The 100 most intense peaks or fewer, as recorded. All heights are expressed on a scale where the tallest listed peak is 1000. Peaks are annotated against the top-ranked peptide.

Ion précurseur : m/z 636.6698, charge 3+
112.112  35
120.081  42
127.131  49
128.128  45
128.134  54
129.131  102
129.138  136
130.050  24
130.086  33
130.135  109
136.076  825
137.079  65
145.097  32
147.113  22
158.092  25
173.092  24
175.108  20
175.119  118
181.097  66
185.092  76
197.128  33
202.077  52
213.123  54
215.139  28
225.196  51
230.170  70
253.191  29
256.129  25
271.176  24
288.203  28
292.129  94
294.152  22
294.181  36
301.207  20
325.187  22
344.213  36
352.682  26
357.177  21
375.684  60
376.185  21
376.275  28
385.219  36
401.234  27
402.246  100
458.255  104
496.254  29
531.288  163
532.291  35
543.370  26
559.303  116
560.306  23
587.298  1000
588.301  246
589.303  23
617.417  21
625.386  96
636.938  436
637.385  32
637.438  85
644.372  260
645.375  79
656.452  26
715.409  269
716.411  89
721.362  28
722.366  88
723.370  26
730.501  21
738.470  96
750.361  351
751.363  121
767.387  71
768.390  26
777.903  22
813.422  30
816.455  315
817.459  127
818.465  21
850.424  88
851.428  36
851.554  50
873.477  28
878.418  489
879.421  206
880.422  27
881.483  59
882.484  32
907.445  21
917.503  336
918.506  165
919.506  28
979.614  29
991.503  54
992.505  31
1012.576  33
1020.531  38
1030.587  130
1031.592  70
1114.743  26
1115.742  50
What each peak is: {"175.119": "y1", "288.203": "y2", "402.246": "y3", "531.288": "y4", "644.372": "y5", "715.409": "y6", "816.455": "y7", "917.503": "y8", "1030.587": "y9", "344.213": "b1", "401.234": "b2", "458.255": "b3", "587.298": "b4", "750.361": "b5", "878.418": "b6", "991.503": "b7", "158.092": "y1-NH3", "271.176": "y2-NH3", "385.219": "y3-NH3", "1012.576": "y9-H2O", "559.303": "a4", "722.366": "a5", "850.424": "a6", "145.097": "internal TA-CO", "173.092": "internal TA", "197.128": "internal LT-H2O", "215.139": "internal LT", "292.129": "internal YQ", "357.177": "internal LEN", "136.076": "immonium Y", "230.170": "whole tag", "127.131": "tag reporter", "128.128": "tag reporter", "128.134": "tag reporter", "129.131": "tag reporter", "129.138": "tag reporter", "130.135": "tag reporter", "137.079": "immonium Y iso1", "532.291": "y4 iso1", "560.306": "a4 iso1", "588.301": "b4 iso1", "589.303": "b4 iso2", "645.375": "y5 iso1", "716.411": "y6 iso1", "723.370": "a5 iso1", "751.363": "b5 iso1", "817.459": "y7 iso1", "818.465": "y7 iso2", "851.428": "a6 iso1", "879.421": "b6 iso1", "880.422": "b6 iso2", "918.506": "y8 iso1", "919.506": "y8 iso2", "992.505": "b7 iso1", "1031.592": "y9 iso1"}
Best candidate: (tmt)-NGGEYQLTTALENLR
Match confidence: firm, 99%
PTMs: a TMT 6/10/11-plex tag on the N-terminus; Chemical formula: C79[13C]4H135N22[15N]O28; Error: -4.0 ppm; Explained intensity: 77%; Bonds covered: 14 of 14; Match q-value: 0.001; Precursor neutral mass: 1906.988 Da; Order taken from the database: none

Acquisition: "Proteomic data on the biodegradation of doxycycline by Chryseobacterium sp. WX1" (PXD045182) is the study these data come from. The analysed material came from Chryseobacterium sp. P567. Sample conditions: strain: WX1; material: cells; time: 24 h; medium: doxycycline degradation medium. The proteins were cleaved with trypsin. For these measurements the instrument was Orbitrap Exploris 480 and fragmentation was done by HCD.